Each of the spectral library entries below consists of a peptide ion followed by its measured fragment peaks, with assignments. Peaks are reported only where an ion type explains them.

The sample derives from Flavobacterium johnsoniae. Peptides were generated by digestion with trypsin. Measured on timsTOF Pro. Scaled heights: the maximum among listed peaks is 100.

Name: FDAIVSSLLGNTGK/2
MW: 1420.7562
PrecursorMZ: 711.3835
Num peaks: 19
235.112 5 a2
263.100 35 b2
306.146 4 a3
334.140 49 b3
419.226 18 y4
447.225 27 b4
476.247 35 y5
546.295 14 b5
589.327 34 y6
633.318 9 b6
720.355 6 b7
789.447 42 y8
858.462 12 y9-H2O
876.479 100 y9
957.536 4 y10-H2O
958.533 5 y10-NH3
975.548 97 y10
1003.559 4 b10
1088.630 13 y11
How sure: 0.99

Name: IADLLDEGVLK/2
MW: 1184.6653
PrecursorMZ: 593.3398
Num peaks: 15
260.199 4 y2
300.158 28 b3
385.243 8 a4
401.167 4 internal DEGV
413.241 12 b4
498.333 5 a5
526.333 4 b5
527.793 3 y10-H2O 2+
660.360 37 y6
773.441 100 y7
809.407 3 b8-H2O
886.523 32 y8
1001.551 73 y9
1055.570 4 y10-NH3
1072.585 15 y10
How sure: 0.99

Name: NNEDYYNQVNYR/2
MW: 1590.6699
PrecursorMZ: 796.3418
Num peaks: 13
341.107 21 b3-NH3
358.133 12 b3
452.221 35 y3
473.168 18 b4
560.272 23 y8 2+
618.213 15 b5-H2O
636.229 33 b5
679.340 6 y5
787.836 27 prec-NH3 2+
793.388 80 y6
956.461 100 y7
1217.529 19 y9-NH3
1234.556 16 y9
How sure: 0.99

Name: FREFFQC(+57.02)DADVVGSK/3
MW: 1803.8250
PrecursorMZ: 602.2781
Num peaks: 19
286.149 10 internal RE
390.227 12 y4
428.214 8 b6 2+
433.223 10 b3
489.299 8 y5
539.744 6 y10 2+
580.286 86 b4
604.327 41 y6
675.372 33 y7
699.361 7 a5
709.346 6 b5-H2O
727.351 95 b5
790.389 71 y8
838.377 6 b6-NH3
855.404 61 b6
950.430 100 y9
1061.438 16 y10-NH3
1130.476 6 b8
1316.512 7 b10
How sure: 0.99